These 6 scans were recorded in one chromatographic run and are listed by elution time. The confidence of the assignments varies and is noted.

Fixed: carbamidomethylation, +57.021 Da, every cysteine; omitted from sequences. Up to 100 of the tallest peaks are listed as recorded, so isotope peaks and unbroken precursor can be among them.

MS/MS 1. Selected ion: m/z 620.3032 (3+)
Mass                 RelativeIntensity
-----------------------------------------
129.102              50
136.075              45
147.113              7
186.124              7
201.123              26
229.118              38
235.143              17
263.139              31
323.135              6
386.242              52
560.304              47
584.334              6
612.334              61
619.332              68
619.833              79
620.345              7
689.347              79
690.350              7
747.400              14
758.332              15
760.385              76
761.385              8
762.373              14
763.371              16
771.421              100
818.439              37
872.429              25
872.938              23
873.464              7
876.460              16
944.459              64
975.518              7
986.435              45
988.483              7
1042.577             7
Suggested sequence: ISADNDAALDLAESSPAAK, probability 99%
Precursor error: -4.2 ppm; Share of listed intensity explained: 38%; Source protein: Probable malate:quinone oxidoreductase 1 (mqo1, Q88PU7); Organism: Pseudomonas putida
Fragment ions: y1 at 147.113, y4 at 386.242, y6 at 560.304, y7 at 689.347, y8 at 760.385, y9 at 873.464, y10 at 988.483, b2 at 201.123, b8 at 758.332, b10 at 986.435, y1-H2O at 129.102, y7 M+1 at 690.350, y8 M+1 at 761.385

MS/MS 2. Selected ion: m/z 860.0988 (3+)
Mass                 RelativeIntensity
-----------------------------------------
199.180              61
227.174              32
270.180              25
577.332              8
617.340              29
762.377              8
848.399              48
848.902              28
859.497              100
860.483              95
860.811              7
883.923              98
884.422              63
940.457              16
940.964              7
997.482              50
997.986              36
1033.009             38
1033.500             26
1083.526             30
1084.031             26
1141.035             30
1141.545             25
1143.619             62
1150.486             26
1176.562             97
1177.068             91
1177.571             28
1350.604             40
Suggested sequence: LLADTANLAGDQADELREQIHER, probability 90%
Precursor error: -1.4 ppm; Share of listed intensity explained: 66%; Source protein: DUF883 domain-containing protein (PP_2105, Q88L30); Organism: Pseudomonas putida
Fragment ions: y12 2+ at 762.377, y14 2+ at 848.399, y15 2+ at 883.923, y16 2+ at 940.457, y17 2+ at 997.482, y18 2+ at 1033.009, y19 2+ at 1083.526, y20 2+ at 1141.035, y21 2+ at 1176.562, b2 at 227.174, a2 at 199.180, y14 2+ M+1 at 848.902, y15 2+ M+1 at 884.422, y16 2+ M+1 at 940.964, y17 2+ M+1 at 997.986, y19 2+ M+1 at 1084.031, y20 2+ M+1 at 1141.545, y21 2+ M+1 at 1177.068, y21 2+ M+2 at 1177.571

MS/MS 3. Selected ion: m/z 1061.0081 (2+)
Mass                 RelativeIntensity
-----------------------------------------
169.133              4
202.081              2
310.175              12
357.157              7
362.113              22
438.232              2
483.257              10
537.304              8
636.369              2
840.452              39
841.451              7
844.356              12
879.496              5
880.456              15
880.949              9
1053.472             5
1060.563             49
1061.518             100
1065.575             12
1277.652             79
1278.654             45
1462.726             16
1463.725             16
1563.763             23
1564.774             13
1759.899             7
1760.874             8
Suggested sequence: SNCPVTGQPDWGSVVVQYK, probability 99%
Precursor error: +0.9 ppm; Share of listed intensity explained: 58%; Source protein: NADPH-dependent 7-cyano-7-deazaguanine reductase (queF, Q88KX9); Organism: Pseudomonas putida
Fragment ions: y2 at 310.175, y3 at 438.232, y4 at 537.304, y5 at 636.369, y8 at 879.496, y9 at 1065.575, y11 at 1277.652, y13 at 1462.726, y14 at 1563.763, y16 at 1759.899, y16 2+ at 880.456, b2 at 202.081, b3 at 362.113, b8 at 844.356, internal CPV at 357.157, internal PVTGQ at 483.257, y11 M+1 at 1278.654, y13 M+1 at 1463.725, y14 M+1 at 1564.774

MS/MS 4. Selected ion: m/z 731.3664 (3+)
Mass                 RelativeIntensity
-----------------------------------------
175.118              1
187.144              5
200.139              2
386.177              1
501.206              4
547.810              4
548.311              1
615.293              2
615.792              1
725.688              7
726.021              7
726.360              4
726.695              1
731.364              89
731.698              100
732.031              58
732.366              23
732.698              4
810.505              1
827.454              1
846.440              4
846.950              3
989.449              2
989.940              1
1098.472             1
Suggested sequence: RNDDNPAVTDRFELFIGGR, probability 60%
Fragment ions: y1 at 175.118, y9 2+ at 547.810, y15 2+ at 846.440, b3 at 386.177, b4 at 501.206, b10 at 1098.472, prec-NH3 3+ at 725.688, prec 3+ at 731.364, y9 2+ M+1 at 548.311, prec-NH3 3+ M+1 at 726.021, prec-NH3 3+ M+2 at 726.360, prec-NH3 3+ M+3 at 726.695, prec 3+ M+1 at 731.698, prec 3+ M+2 at 732.031, prec 3+ M+3 at 732.366

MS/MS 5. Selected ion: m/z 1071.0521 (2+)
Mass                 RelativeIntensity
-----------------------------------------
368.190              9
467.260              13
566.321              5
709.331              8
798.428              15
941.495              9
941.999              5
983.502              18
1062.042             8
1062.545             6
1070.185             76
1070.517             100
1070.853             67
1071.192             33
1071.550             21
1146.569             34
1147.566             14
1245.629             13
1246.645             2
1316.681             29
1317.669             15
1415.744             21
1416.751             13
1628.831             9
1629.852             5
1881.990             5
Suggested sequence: QMPGVNVVAVYGGAPMGPQLR, probability 90%
Precursor error: -1.2 ppm; Share of listed intensity explained: 41%; Source protein: ATP-dependent RNA helicase DeaD (deaD, Q88LR1); Organism: Pseudomonas putida
Fragment ions: y7 at 798.428, y10 at 983.502, y11 at 1146.569, y12 at 1245.629, y13 at 1316.681, y14 at 1415.744, y16 at 1628.831, y19 at 1881.990, y19 2+ at 941.495, b7-NH3 at 709.331, prec-H2O 2+ at 1062.042, internal PGVN at 368.190, internal PGVNV at 467.260, y19 2+ M+1 at 941.999, prec-H2O 2+ M+1 at 1062.545, y11 M+1 at 1147.566, y14 M+1 at 1416.751

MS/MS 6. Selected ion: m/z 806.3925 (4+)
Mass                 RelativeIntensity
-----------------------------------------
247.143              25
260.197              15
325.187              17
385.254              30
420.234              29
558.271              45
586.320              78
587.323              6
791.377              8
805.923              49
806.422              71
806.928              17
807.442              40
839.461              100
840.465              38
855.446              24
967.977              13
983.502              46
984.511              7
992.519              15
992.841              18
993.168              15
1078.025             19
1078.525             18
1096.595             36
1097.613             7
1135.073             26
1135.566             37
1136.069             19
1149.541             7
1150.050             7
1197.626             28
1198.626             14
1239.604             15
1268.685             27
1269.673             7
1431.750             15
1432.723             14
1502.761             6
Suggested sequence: MQAGGLPINWGYAETMAYATLQFEGHPIR, probability 90%
Precursor error: -0.5 ppm; Share of listed intensity explained: 34%; Source protein: 2-oxoglutarate dehydrogenase E1 component (sucA, Q88FA9); Organism: Pseudomonas putida
Fragment ions: y3 at 385.254, y7 at 855.446, y8 at 983.502, y9 at 1096.595, y10 at 1197.626, y11 at 1268.685, y12 at 1431.750, y13 at 1502.761, y17 2+ at 967.977, y19 2+ at 1078.025, b6 at 558.271, internal PIN at 325.187, y8 M+1 at 984.511, y19 2+ M+1 at 1078.525, y10 M+1 at 1198.626

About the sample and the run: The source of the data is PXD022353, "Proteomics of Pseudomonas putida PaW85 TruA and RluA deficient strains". Sample species: Pseudomonas putida KT2440. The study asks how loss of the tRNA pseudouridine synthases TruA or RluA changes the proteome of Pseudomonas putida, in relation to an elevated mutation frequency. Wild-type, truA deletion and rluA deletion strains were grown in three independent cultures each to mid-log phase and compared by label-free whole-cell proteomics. Sample details: strain: PaW85 (KT2440 isogenic); material: whole cells; genotype: truA deletion; medium: M9 glucose + casamino acids; time: mid-log phase. The protease here was trypsin. The peptides were measured on LTQ Orbitrap XL.